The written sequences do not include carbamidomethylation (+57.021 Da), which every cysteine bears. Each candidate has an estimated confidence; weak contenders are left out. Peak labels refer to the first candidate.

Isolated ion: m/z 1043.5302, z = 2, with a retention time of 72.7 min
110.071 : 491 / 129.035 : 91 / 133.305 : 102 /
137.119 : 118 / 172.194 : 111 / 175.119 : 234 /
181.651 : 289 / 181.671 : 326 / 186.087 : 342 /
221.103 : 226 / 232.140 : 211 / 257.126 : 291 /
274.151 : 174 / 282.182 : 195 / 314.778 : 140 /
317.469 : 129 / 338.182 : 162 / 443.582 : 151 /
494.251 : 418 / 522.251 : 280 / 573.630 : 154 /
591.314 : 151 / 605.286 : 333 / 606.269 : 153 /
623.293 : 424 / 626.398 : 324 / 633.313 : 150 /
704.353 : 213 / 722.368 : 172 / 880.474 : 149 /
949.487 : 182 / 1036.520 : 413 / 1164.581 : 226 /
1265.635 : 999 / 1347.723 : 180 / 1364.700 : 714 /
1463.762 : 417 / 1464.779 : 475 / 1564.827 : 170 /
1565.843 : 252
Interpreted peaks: 175.12 y1; 232.14 y2; 626.40 y6; 949.49 y8; 1036.52 y9; 1164.58 y10; 1265.64 y11; 633.31 y11++; 1364.70 y12; 1463.76 y13; 1564.83 y14; 186.09 b2; 257.13 b3; 522.25 b5; 623.29 b6; 722.37 b7; 605.29 b6-H2O; 606.27 b6-NH3; 704.35 b7-H2O; 282.18 internal-PLA; 338.18 internal-HTV; 110.07 immonium H; 1565.84 y14 13C
Shortlist:
#1 ANAQHTVVTQSYCPLALGR (99%)
Chemical formula: C89H144N28O28S
Monoisotopic mass: 2085.0426 Da
Precursor error: +1.6 ppm
Explained intensity: 68%
Cleavages seen: 12 of 18
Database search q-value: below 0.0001
Neutral mass: 2085.046 Da

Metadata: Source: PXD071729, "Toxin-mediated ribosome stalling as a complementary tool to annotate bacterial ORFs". Source organism: Mycobacterium tuberculosis H37Rv. enzyme=trypsin. The spectra were recorded on Orbitrap Eclipse.